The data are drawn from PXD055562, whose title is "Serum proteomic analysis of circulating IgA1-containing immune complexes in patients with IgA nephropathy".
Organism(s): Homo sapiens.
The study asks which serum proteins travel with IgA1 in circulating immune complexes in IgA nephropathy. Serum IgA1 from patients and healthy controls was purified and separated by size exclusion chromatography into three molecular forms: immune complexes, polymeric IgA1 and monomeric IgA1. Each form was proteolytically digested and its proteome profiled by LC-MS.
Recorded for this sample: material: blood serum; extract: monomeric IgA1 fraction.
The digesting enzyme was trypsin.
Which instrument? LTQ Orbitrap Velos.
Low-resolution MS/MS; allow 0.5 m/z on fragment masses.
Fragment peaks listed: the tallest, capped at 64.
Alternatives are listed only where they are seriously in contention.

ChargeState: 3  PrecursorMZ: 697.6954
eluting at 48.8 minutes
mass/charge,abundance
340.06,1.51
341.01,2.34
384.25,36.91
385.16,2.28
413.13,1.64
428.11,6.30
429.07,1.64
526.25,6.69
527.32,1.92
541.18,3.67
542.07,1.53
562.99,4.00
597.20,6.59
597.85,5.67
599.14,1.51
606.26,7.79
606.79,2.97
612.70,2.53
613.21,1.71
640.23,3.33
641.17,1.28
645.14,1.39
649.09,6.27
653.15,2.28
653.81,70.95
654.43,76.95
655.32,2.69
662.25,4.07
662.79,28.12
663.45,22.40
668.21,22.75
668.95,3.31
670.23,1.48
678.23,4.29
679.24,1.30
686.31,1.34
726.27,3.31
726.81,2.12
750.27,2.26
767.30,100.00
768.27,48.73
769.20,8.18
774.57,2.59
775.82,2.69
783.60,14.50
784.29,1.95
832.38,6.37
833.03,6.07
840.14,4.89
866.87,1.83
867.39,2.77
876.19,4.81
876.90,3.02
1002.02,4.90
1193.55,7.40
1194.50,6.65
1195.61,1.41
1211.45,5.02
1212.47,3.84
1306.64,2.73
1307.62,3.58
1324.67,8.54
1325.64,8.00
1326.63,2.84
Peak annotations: y3 +NHA 341.01; y4 +S 428.11; y5 +L 541.18; y6 +E 670.23; y7 +P 767.30; y7^2+ 384.25; y11^2+ 612.70; y12^2+ +V 662.25; y13^2+ +Q 726.27; y14^2+ +N 783.60; b5 526.25; b6 +N 640.23; b8 +QV 867.39; b11 +QES 1211.45; b11^2+ 606.26; b12 +L 1324.67; b14^2+ +PE 775.82; b15^2+ +L 832.38; b11-18 1193.55; b12-17 1307.62; y4 13C 429.07; b5 13C 527.32; y5 13C 542.07; b6 13C 641.17; b11 13C 1212.47; b12 13C 1325.64
Top hit: GIEILNQVQESLPELSNHA
Confidence: confident
Next best: none found
Modifications: none
Chemical formula: C90H147N25O32
Monoisotopic mass: 2090.0644 Da
Error: -0.0 ppm
Explained intensity: 40%
Backbone bonds with an ion: 10 of 18
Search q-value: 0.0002
Taxon: Homo sapiens
Neutral mass: 2090.064 Da